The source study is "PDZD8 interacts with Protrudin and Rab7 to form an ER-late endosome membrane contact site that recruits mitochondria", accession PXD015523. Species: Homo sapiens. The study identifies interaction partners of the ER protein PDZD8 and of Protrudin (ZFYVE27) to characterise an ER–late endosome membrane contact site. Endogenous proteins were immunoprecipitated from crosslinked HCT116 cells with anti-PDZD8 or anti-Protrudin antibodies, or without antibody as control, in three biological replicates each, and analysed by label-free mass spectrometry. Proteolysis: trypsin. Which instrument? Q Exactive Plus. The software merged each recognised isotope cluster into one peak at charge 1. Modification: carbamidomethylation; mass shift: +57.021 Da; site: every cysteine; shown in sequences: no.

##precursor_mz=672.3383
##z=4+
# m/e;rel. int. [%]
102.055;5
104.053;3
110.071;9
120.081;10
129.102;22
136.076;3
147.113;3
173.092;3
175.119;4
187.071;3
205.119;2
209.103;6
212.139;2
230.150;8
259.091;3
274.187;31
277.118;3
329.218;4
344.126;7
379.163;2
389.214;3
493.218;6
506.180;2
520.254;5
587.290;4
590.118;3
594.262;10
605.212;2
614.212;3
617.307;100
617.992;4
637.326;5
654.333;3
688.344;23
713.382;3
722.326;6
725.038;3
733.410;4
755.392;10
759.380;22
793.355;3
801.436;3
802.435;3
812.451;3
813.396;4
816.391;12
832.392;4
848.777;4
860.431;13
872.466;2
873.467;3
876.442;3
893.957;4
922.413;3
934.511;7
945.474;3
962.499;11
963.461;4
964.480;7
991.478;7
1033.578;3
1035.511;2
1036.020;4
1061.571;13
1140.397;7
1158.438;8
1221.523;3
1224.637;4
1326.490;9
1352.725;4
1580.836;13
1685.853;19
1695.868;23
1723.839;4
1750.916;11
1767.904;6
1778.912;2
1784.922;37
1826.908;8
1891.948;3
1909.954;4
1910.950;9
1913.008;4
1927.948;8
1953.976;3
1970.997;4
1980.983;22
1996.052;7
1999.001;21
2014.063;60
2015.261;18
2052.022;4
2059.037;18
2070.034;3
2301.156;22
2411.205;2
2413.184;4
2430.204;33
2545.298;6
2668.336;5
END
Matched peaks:
175.119  y1 +R
274.187  y2 +V
389.214  y3 +D
520.254  y4 +M
617.307  y5 +P
688.344  y6 +A
759.380  y7 +A
860.431  y8 +T
991.478  y9 +M
1221.523  y11 +DD
209.103  b2 +HA
962.499  b9
1061.571  b10 +V
1224.637  b11 +Y
1352.725  b12 +K
733.410  b13++ +I
1580.836  b14 +D
1695.868  b15 +D
1826.908  b16 +M
1927.948  b17 +T
964.480  b17++
1999.001  b18 +A
2070.034  b19 +A
1035.511  b19++
832.392  b8-NH3
945.474  b9-NH3
1909.954  b17-H2O
1980.983  b18-H2O
2052.022  b19-H2O
934.511  a9
1033.578  a10
1970.997  a18
173.092  internal-TA
344.126  internal-PMD
102.055  immonium E
104.053  immonium M
110.071  immonium H
136.076  immonium Y
1036.020  b19++ M+1
1910.950  b17-H2O M+1
Top hit: HAEKAPTNIVYKIDDMTAAPMDVR
ID confidence: confident
Could also be: none
Elemental formula: C116H188N32O37S2
Precursor mass error: -0.5 ppm
Residues whose order the peaks leave open: H1-A2, E3-I9